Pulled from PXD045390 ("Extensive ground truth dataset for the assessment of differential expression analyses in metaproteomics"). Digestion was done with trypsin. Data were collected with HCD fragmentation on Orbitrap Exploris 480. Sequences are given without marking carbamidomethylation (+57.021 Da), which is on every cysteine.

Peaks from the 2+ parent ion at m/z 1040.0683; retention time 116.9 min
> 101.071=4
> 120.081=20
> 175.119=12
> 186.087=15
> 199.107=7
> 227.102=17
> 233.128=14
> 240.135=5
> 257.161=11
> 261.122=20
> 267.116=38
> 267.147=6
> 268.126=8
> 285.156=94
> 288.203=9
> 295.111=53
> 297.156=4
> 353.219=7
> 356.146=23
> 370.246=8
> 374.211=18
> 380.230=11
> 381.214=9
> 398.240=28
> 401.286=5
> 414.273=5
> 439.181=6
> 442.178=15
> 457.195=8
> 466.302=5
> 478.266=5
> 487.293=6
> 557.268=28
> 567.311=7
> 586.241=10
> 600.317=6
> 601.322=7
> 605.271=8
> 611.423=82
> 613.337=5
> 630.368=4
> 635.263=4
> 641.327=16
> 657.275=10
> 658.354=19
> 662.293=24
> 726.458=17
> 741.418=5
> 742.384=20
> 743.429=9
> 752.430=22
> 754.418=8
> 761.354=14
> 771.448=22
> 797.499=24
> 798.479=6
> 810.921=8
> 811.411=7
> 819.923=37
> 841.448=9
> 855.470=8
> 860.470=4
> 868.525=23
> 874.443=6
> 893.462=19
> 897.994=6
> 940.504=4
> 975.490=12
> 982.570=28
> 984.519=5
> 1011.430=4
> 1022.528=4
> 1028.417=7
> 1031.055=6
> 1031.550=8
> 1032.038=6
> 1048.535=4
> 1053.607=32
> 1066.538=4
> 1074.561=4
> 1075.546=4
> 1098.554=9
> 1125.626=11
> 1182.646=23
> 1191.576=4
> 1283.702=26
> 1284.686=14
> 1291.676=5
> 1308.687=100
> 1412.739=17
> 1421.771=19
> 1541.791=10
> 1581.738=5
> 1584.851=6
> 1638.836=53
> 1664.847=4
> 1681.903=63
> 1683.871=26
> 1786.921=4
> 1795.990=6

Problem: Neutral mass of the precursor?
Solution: 2078.122 Da, from (m/z − 1.00728) × 2.

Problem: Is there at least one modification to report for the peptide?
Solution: No modification to report.

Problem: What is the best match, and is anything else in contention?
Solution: {"QGVLPYLPLNELGKPAQQGG": "99%"}

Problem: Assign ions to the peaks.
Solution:
| m/z | ion |
|---|---|
| 1308.687 | y(13) |
| 285.156 | b(3) |
| 1681.903 | y(16) |
| 557.268 | y(6) |
| 398.240 | b(4) |
| 771.448 | b(7) |
| 261.122 | y(3) |
| 742.384 | y(8) |
| 658.354 | b(6) |
| 1421.771 | y(14) |
| 641.327 | b(6)-NH3 |
| 186.087 | b(2) |
| 380.230 | b(4)-H2O |
| 257.161 | a(3) |
| 381.214 | b(4)-NH3 |
| 841.448 | y(16)++ |
| 1098.554 | y(11) |
| 1031.550 | precursor-NH3++ |
| 370.246 | a(4) |
| 855.470 | y(9) |
| 268.126 | b(3)-NH3 |
| 754.418 | b(7)-NH3 |
| 567.311 | int(PLNEL) |
| 1584.851 | y(15) |
| 487.293 | int(LPYL) |
| 897.994 | y(17)++ |
| 1031.055 | precursor-H2O++ |
| 267.147 | b(3)-H2O |
| 478.266 | b(5)-NH3 |
| 984.519 | y(10) |
| 1291.676 | y(13)-NH3 |
| 1664.847 | y(16)-NH3 |
| 101.071 | a(1) |
| 297.156 | int(PAQ) |